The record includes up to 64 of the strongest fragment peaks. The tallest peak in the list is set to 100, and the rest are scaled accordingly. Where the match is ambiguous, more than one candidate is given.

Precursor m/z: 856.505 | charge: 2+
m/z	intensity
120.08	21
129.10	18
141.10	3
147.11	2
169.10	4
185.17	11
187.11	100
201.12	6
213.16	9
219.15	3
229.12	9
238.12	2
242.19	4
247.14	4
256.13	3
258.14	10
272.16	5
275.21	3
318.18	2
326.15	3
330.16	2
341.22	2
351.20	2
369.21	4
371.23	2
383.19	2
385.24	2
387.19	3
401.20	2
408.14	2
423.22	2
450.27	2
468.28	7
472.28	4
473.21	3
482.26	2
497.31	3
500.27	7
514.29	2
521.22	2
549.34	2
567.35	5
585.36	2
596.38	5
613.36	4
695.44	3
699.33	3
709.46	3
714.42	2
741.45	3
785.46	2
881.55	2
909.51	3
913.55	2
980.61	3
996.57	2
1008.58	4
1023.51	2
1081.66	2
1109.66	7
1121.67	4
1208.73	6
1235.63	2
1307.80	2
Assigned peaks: 187.11 -> y2 +PA, 258.14 -> y3 +A, 229.12 -> b2 +VE, 330.16 -> b3 +T, 387.19 -> b4 +G, 500.27 -> b5 +I, 613.36 -> b6 +L, 741.45 -> b7 +K, 996.57 -> b10 +PGT, 1109.66 -> b11 +I, 1208.73 -> b12 +V, 1307.80 -> b13 +V, 169.10 -> y2-H2O, 482.26 -> b5-H2O, 201.12 -> a2, 472.28 -> a5, 585.36 -> a6, 1081.66 -> a11, 185.17 -> IV-CO internal, 213.16 -> IV internal, 219.15 -> VF-CO internal, 238.12 -> PGT-H2O internal, 242.19 -> LK internal, 247.14 -> VF internal, 256.13 -> PGT internal, 272.16 -> TGI internal, 318.18 -> VFA internal, 369.21 -> PGTI internal, 371.23 -> GTIV internal, 385.24 -> TGIL internal, 401.20 -> ETGI internal, 468.28 -> PGTIV internal, 567.35 -> PGTIVV internal, 120.08 -> Imm-F
Candidate peptides: {"VETGILKPGTIVVFAPA": "secure, 99%"}
Chemical formula: C81H134N18O22
Monoisotopic mass: 1710.9920 Da
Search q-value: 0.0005
Specificity: one end was not made by the enzyme
Residues the ladder does not order: V1-E2, P8-T10, P16-A17

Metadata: The study covers Spodoptera frugiperda and Trichoplusia ni. Recorded for this sample: strain: Sf21; material: cells; extract: tryptic peptides, high pH reversed-phase prefractionated; method: MaxQuant Andromeda peak list, HCD FTMS. Digestion of the proteins employed trypsin. Multiply charged fragments may be listed at their singly charged m/z, since the data were charge-deconvoluted.